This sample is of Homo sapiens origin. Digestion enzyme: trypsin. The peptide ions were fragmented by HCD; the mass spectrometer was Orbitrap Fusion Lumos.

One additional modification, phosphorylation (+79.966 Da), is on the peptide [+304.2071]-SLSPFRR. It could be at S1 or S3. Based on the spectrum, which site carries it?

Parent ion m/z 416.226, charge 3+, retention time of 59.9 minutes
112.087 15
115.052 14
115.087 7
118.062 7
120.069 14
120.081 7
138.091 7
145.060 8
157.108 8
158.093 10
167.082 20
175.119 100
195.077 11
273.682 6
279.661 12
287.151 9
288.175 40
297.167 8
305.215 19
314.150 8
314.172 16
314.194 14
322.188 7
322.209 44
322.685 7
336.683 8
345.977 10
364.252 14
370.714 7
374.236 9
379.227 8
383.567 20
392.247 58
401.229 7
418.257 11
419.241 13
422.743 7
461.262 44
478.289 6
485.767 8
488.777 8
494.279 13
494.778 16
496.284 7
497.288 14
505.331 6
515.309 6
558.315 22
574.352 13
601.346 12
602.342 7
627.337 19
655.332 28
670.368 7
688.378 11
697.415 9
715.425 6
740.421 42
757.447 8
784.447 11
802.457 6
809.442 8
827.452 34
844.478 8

Localized to S3: [+304.2071]-SLS[+79.9663]PFRR. Judged by b1 at 392.247 and b2 at 505.331, the fit is to S3 and not to S1.

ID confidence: confident, 99%
Fragment assignments:
immonium R-NH3 112.087
immonium F 120.081
y1-H2O 157.108
y1-NH3 158.093
y1 175.119
y4-NH3^2 279.661
y4^2 288.175
whole tag 305.215
y2-NH3 314.194
y5-H3PO4^2 322.685
a1 364.252
y6-H3PO4^2 379.227
parent-H3PO4^3 383.567
b1 392.247
internal-PFR 401.229
y3-NH3 461.262
y3 478.289
b2 505.331
y4-NH3 558.315
b3-H3PO4 574.352
y6-H3PO4 757.447